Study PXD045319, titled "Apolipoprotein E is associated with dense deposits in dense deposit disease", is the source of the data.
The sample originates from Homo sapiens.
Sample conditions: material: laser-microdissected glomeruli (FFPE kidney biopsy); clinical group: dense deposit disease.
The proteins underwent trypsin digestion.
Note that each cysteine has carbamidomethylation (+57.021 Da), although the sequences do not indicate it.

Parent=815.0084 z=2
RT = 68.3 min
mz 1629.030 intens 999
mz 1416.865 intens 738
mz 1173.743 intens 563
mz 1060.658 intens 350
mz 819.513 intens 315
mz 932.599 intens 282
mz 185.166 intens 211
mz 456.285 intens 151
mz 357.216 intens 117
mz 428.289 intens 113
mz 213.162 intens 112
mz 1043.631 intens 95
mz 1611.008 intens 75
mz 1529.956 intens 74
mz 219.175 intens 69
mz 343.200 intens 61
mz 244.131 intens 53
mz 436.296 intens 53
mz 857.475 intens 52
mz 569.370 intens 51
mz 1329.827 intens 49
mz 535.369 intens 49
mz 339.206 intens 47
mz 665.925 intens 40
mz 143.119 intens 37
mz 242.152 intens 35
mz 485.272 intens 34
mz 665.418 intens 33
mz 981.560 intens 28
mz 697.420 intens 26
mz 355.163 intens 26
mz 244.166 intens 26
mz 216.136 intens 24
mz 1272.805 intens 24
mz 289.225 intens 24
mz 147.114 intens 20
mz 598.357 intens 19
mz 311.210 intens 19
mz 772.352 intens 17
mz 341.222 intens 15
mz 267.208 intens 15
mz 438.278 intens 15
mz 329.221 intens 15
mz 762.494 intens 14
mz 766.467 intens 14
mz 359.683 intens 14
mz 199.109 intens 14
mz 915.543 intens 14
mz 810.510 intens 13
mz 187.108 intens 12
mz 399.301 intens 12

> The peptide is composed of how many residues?
Residues: 15.

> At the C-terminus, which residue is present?
Lysine, K.

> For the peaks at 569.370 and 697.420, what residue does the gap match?
They sit 128.050 apart, and that matches glutamine (Q) (residue mass 128.059).

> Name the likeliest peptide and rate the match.
VISGVLQLGNIVFK[+14.0157]K
Assignment confidence: probable
Not ruled out: VISGVLQLGNIVFKK[+14.0157] (outside chance)
Positional isomers that this scan does not fully resolve.

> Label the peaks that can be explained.
147.114 y1
185.166 a2
213.162 b2
242.152 int(LQ)
244.131 int(SGV)
289.225 y2
329.221 a4
339.206 b4-H2O
341.222 int(VLQ)
357.216 b4
428.289 a5
436.296 y3
438.278 b5-H2O
456.285 b5
535.369 y4
569.370 b6
665.418 y12(2+)
665.925 y12(2+) M+1
697.420 b7
762.494 y6
810.510 b8
819.513 y7
932.599 y8
1043.631 y9-NH3
1060.658 y9
1173.743 y10
1272.805 y11
1329.827 y12
1416.865 y13
1529.956 y14
1629.030 p